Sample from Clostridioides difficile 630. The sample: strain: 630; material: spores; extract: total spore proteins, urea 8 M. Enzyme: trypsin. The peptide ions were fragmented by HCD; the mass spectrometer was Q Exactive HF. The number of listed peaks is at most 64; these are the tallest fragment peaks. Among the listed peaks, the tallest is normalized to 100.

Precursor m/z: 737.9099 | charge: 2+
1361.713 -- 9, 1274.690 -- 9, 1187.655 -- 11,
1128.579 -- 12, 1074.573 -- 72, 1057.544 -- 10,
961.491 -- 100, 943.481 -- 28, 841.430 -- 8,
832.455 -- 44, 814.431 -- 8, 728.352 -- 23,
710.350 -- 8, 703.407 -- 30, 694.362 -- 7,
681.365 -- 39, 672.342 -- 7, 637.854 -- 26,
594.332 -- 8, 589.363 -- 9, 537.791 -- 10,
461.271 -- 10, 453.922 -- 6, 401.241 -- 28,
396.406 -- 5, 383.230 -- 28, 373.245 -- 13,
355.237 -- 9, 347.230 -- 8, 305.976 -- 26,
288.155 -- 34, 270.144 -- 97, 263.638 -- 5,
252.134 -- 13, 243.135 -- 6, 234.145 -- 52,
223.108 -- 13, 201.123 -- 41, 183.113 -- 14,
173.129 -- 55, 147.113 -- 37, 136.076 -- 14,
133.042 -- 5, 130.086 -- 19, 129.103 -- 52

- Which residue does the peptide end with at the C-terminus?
  K (lysine).

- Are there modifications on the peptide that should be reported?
  No modifications to list.

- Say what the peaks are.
  147.113: y1
234.145: y2
347.230: y3
461.271: y4
589.363: y5
703.407: y6
832.455: y7
961.491: y8
1074.573: y9
537.791: y9++
1187.655: y10
594.332: y10++
1274.690: y11
637.854: y11++
1361.713: y12
681.365: y12++
201.123: b2
288.155: b3
401.241: b4
1128.579: b10
129.103: y1-H2O
130.086: y1-NH3
814.431: y7-H2O
943.481: y8-H2O
1057.544: y9-NH3
183.113: b2-H2O
270.144: b3-H2O
383.230: b4-H2O
173.129: a2
373.245: a4
243.135: int. LE

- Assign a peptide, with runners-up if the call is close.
  ISSLLEENKNLSK
Conf.: very high, 99%

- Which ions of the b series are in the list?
  b2, b3, b4 and b10.

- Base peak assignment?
  m/z 961.491 is identified as y8, representing the last 8 residues (EENKNLSK), charge 1+.

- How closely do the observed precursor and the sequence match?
  With a calculated m/z of 737.9092, the error comes to +0.9 ppm.